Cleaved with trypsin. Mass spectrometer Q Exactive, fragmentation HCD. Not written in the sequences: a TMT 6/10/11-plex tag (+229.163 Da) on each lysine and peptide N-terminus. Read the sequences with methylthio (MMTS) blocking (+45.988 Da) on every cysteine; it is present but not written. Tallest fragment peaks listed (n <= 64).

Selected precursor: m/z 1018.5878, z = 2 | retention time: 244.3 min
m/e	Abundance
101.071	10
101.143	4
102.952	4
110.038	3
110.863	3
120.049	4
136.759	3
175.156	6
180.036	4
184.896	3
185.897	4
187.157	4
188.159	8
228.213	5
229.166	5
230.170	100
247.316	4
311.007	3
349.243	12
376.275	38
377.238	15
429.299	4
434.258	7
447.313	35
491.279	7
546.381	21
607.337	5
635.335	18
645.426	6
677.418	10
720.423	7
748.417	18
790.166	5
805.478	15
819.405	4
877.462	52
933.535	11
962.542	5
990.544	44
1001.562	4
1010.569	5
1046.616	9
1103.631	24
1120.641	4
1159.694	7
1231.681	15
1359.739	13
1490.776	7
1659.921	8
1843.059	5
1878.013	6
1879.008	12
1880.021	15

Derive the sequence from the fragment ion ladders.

Precursor (2+) at m/z 1018.5878: neutral mass 2035.161 Da.

Reading from the C-terminal end, the y series starts at water plus a proton (19.018):
y1 376.275: +357.257 = K(+229.16)
y2 447.313: +71.038 = A
y3 546.381: +99.068 = V
y4 677.418: +131.037 = M
y5 805.478: +128.060 = Q
y6 933.535: +128.057 = Q
y7 1046.616: +113.081 = L/I
y8 1159.694: +113.078 = L/I
y 1659.921: +500.227 = a gap, left open
Final y -> MH+: 376.25 = F with the terminal +229.16

b series, N-terminal residue first, counted from a proton (1.007):
b1 377.238: +376.231 = F with the terminal +229.16
b2 434.258: +57.020 = G
b3 491.279: +57.021 = G
b5 635.335: +144.056 = a gap that fits G + S (order open)
b6 748.417: +113.082 = L/I
b7 877.462: +129.045 = E
b8 990.544: +113.082 = L/I
b9 1103.631: +113.087 = L/I
b10 1231.681: +128.050 = Q
b11 1359.739: +128.058 = Q
b12 1490.776: +131.037 = M
(MH+ - H2O) less the final b ion: 527.38 = a gap, left open

Partial sequence: FGG[144.056]LELLQQMVAK. Any L could be I.

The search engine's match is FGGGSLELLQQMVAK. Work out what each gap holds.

Gap 144.056 -> GS (144.053)
Total: 2035.154 Da calculated, 2035.161 Da from the precursor.

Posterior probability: 99%
Peak annotations: 230.170: tag ion; 877.462: b7; 990.544: b8; 376.275: y1; 447.313: y2; 1103.631: b9; 546.381: y3; 748.417: b6; 635.335: b5; 805.478: y5; 377.238: b1; 1231.681: b10; 1359.739: b11; 349.243: a1; 933.535: y6; 101.071: imm. Q; 677.418: y4; 1046.616: y7; 1659.921: y14; 1159.694: y8; 720.423: a6; 434.258: b2; 1490.776: b12; 491.279: b3; 962.542: a8; 607.337: a5; 429.299: y2-H2O